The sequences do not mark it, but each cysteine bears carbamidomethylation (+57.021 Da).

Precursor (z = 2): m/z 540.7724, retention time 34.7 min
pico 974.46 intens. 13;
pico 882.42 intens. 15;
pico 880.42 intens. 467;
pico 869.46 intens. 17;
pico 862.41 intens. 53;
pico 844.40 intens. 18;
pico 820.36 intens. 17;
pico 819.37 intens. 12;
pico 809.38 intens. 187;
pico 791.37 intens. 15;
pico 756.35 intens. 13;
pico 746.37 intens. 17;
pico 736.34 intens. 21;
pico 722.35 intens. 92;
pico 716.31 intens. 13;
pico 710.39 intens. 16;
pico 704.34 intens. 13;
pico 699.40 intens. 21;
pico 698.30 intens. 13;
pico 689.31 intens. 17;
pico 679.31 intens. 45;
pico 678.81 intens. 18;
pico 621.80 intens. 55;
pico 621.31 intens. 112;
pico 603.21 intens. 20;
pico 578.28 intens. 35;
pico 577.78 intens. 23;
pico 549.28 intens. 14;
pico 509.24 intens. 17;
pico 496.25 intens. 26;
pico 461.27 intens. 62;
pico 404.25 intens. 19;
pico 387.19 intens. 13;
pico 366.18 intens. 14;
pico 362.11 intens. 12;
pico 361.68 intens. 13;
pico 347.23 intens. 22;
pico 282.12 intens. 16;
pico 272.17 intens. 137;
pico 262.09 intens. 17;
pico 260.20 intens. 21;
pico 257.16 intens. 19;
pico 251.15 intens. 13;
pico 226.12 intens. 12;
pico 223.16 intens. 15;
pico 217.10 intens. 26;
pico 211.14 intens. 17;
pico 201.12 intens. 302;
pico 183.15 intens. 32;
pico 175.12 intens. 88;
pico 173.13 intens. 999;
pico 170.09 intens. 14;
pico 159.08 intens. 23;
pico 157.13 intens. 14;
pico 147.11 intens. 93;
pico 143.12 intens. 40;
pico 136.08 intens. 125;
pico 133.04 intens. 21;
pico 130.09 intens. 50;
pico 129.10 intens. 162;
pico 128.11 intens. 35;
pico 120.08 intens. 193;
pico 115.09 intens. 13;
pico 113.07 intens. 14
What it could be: {"SIASTCGGSIK": "secure, 99%"}
Modifications: only the fixed ones
Elemental formula: C43H77N13O17S
Explained intensity: 68%
Cleavages seen: 9 of 10
Measured neutral mass: 1079.530 Da
Order taken from the database: S1-I2
Peak assignments: 129.10 = y1-H2O, 130.09 = y1-NH3, 133.04 = Imm-C(cam), 147.11 = y1, 159.08 = internal-AS, 173.13 = a2, 201.12 = b2, 260.20 = y2, 262.09 = internal-TC, 347.23 = y3, 361.68 = y7++, 362.11 = internal-CGGS, 404.25 = y4, 461.27 = y5, 621.31 = y6, 704.34 = y7-H2O, 716.31 = b8-H2O, 722.35 = y7, 791.37 = y8-H2O, 809.38 = y8, 862.41 = y9-H2O, 880.42 = y9

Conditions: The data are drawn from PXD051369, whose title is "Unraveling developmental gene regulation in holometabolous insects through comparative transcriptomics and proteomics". Biological source: Bombyx mori. Conditions of this sample: material: whole animal; time: pupa, day 3 post-pupation; stage: pupa. The digesting enzyme was trypsin. Peptides were fragmented with HCD and the spectra were recorded on Orbitrap Exploris 480.